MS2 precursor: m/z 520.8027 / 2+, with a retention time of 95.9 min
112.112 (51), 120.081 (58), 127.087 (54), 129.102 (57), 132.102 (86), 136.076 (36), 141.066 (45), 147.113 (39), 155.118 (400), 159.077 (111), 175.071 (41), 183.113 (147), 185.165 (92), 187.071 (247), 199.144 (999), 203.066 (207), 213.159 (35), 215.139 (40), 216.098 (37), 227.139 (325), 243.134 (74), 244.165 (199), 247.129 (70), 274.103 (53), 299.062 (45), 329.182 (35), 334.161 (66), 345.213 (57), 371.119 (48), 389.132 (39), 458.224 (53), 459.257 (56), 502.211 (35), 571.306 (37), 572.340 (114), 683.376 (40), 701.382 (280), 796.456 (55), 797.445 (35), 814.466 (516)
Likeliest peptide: (+26)-TVIEINTPK
Confidence: leaning
Annotation:
| m/z | ion |
|---|---|
| 129.10 | y(1)-H2O |
| 147.11 | y(1) |
| 185.17 | int VI-CO |
| 199.14 | a(2) |
| 213.16 | int VI |
| 215.14 | int IE-CO |
| 216.10 | int NT |
| 227.14 | b(2) |
| 243.13 | int IE |
| 244.17 | y(2) |
| 329.18 | int INT |
| 345.21 | y(3) |
| 458.22 | int EINT |
| 459.26 | y(4) |
| 572.34 | y(5) |
| 683.38 | y(6)-H2O |
| 701.38 | y(6) |
| 796.46 | y(7)-H2O |
| 797.45 | b(7) |
| 814.47 | y(7) |

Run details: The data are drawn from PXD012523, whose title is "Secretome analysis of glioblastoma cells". The material is from Homo sapiens. Sample conditions: strain: LN308 glioblastoma cell line; material: conditioned medium (secretome); medium: serum-free DMEM; extract: ethanol-precipitated proteins, tryptic digest. Protease used: trypsin. Recorded with HCD fragmentation (instrument: Q Exactive).